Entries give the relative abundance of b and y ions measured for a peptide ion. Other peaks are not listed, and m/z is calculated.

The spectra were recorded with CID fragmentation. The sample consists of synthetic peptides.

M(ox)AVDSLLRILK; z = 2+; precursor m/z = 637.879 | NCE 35
219.080/21 = b2
260.197/19 = y2
318.148/35 = b3
373.281/17 = y3
378.279/13 = y6²⁺
421.795/12 = y7²⁺
433.175/42 = b4
451.742/100 = b8²⁺
479.308/6 = y8²⁺
508.284/50 = b9²⁺
520.207/8 = b5
529.382/60 = y4
564.826/25 = b10²⁺
642.466/12 = y5
746.375/10 = b7
755.550/19 = y6
842.582/94 = y7
902.476/31 = b8
957.609/83 = y8
1015.560/54 = b9
1056.678/27 = y9
1127.715/10 = y10
1128.645/75 = b10

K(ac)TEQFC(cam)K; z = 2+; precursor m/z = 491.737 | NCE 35
147.113/6 = y1
272.160/36 = b2
307.143/29 = y2
401.203/14 = b3
454.212/30 = y3
529.262/12 = b4
582.270/24 = y4
676.330/13 = b5
711.313/100 = y5
812.361/27 = y6
836.361/18 = b6

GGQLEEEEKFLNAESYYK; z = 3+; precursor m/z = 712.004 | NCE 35
243.109/9 = b3
310.176/6 = y2
345.161/1 = y5²⁺
356.193/9 = b4
380.679/1 = y6²⁺
437.701/8 = y7²⁺
473.239/7 = y3
485.235/11 = b5
494.243/13 = y8²⁺
500.733/7 = b9²⁺
560.271/31 = y4
567.777/8 = y9²⁺
574.267/26 = b10²⁺
614.278/8 = b6
630.809/52 = b11²⁺
631.824/18 = y10²⁺
687.830/22 = b12²⁺
689.314/38 = y5
696.346/22 = y11²⁺
723.349/11 = b13²⁺
743.321/5 = b7
760.351/39 = y6
760.867/27 = y12²⁺
787.870/5 = b14²⁺
825.388/34 = y13²⁺
831.386/7 = b15²⁺
872.363/13 = b8
874.394/100 = y7
889.910/37 = y14²⁺
912.918/5 = b16²⁺
946.452/71 = y15²⁺
987.478/16 = y8
994.450/13 = b17²⁺
1000.458/10 = b9
1010.481/3 = y16²⁺
1134.547/8 = y9
1147.527/13 = b10
1260.611/5 = b11
1262.642/1 = y10

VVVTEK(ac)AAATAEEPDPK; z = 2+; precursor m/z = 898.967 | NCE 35
298.213/1 = b3
359.193/5 = y3
399.260/7 = b4
456.245/87 = y4
479.230/1 = y9²⁺
506.787/2 = b10²⁺
528.303/7 = b5
542.306/2 = b11²⁺
585.288/40 = y5
635.320/3 = y12²⁺
671.348/2 = b13²⁺
698.408/25 = b6
699.841/3 = y13²⁺
714.330/72 = y6
719.875/2 = b14²⁺
750.365/21 = y14²⁺
769.445/52 = b7
777.388/1 = b15²⁺
785.368/98 = y7
799.899/11 = y15²⁺
825.915/5 = b16²⁺
840.483/58 = b8
849.433/8 = y16²⁺
886.415/100 = y8
911.520/30 = b9
957.452/74 = y9
1012.567/37 = b10
1028.490/88 = y10
1083.604/17 = b11
1099.527/72 = y11
1212.647/44 = b12
1269.632/30 = y12
1341.690/95 = b13
1398.675/14 = y13
1499.722/14 = y14
1553.769/15 = b15
1598.791/2 = y15

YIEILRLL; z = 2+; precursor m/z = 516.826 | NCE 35
245.186/5 = y2
277.155/28 = b2
394.737/5 = b6²⁺
401.287/17 = y3
406.197/20 = b3
451.279/9 = b7²⁺
627.455/22 = y5
632.365/6 = b5
756.498/100 = y6
788.466/13 = b6
869.582/2 = y7
901.551/7 = b7

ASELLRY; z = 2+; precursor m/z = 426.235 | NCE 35
159.076/29 = b2
182.081/57 = y1
288.119/20 = b3
335.698/23 = b6²⁺
338.182/67 = y2
347.200/19 = y5²⁺
390.716/17 = y6²⁺
401.203/43 = b4
451.266/100 = y3
514.287/21 = b5
564.350/82 = y4
670.388/84 = b6
693.393/81 = y5
780.425/8 = y6

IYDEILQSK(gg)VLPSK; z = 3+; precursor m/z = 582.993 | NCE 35
234.145/2 = y2
277.155/16 = b2
331.198/32 = y3
392.182/4 = b3
393.248/3 = y6²⁺
436.764/14 = y7²⁺
444.282/12 = y4
500.793/7 = y8²⁺
521.224/6 = b4
543.350/14 = y5
557.335/32 = y9²⁺
602.814/3 = b9²⁺
613.877/8 = y10²⁺
634.308/9 = b5
652.348/5 = b10²⁺
678.398/6 = y11²⁺
708.890/3 = b11²⁺
735.912/100 = y12²⁺
747.392/7 = b6
785.488/2 = y6
800.933/1 = b13²⁺
817.443/31 = y13²⁺
872.520/5 = y7
875.451/6 = b7
1000.579/3 = y8
1113.663/2 = y9
1303.689/2 = b10

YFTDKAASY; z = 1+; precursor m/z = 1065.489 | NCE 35
311.139/3 = b2
412.187/4 = b3
527.214/13 = b4
539.282/12 = y5
654.309/7 = y6
655.309/23 = b5
726.346/66 = b6
755.357/11 = y7
797.383/100 = b7
884.415/91 = b8
902.425/11 = y8

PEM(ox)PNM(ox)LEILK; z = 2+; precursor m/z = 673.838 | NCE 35
227.103/17 = b2
260.197/7 = y2
373.281/12 = y3
374.138/40 = b3
471.191/10 = b4
502.324/19 = y4
560.791/48 = y9²⁺
585.234/7 = b5
615.408/5 = y5
625.312/7 = y10²⁺
732.269/2 = b6
762.443/2 = y6
845.353/5 = b7
876.486/7 = y7
973.539/100 = y8
974.396/57 = b8
1087.480/14 = b9
1120.574/26 = y9
1200.564/12 = b10